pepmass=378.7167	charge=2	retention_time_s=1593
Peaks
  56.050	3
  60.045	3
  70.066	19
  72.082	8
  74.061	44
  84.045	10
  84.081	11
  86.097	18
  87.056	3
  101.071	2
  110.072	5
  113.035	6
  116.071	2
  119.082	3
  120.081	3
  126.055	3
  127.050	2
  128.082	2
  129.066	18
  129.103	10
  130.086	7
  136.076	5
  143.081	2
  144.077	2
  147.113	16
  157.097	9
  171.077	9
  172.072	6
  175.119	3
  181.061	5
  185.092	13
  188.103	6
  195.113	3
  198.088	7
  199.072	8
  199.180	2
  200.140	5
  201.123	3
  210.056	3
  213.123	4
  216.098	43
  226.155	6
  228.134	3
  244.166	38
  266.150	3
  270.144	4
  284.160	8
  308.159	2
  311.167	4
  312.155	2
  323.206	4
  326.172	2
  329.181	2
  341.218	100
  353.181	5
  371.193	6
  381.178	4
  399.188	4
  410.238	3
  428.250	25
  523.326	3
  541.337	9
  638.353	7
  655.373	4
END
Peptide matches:
  TNLSPPK (prob. 99%)
Molecular formula: C33H57N9O11
Cleavages seen: 6 of 6
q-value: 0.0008
Species: Caenorhabditis elegans
Neutral mass: 755.419 Da
Fragment assignments: y1 = 147.113; y2 = 244.166; y3 = 341.218; y4 = 428.250; y5 = 541.337; y6 = 655.373; b2 = 216.098; b3 = 329.181; y1-18 = 129.103; y1-17 = 130.086; y2-18 = 226.155; y3-18 = 323.206; y4-18 = 410.238; y5-18 = 523.326; y6-17 = 638.353; b2-18 = 198.088; b2-17 = 199.072; b3-17 = 312.155; b4-17 = 399.188; a1 = 74.061; a2 = 188.103; internal SP-28 = 157.097; internal SP = 185.092; internal PP = 195.113; internal NL-28 = 200.140; internal LS = 201.123; internal NL = 228.134; immonium S = 60.045; immonium P = 70.066; immonium K-17 = 84.081; immonium L/I = 86.097; immonium N = 87.056

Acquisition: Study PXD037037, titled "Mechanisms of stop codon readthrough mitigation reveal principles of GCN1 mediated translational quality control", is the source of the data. The study's record names Caenorhabditis elegans and Homo sapiens. Digestion was done with trypsin. The instrument was Q Exactive HF, and the fragmentation method was HCD.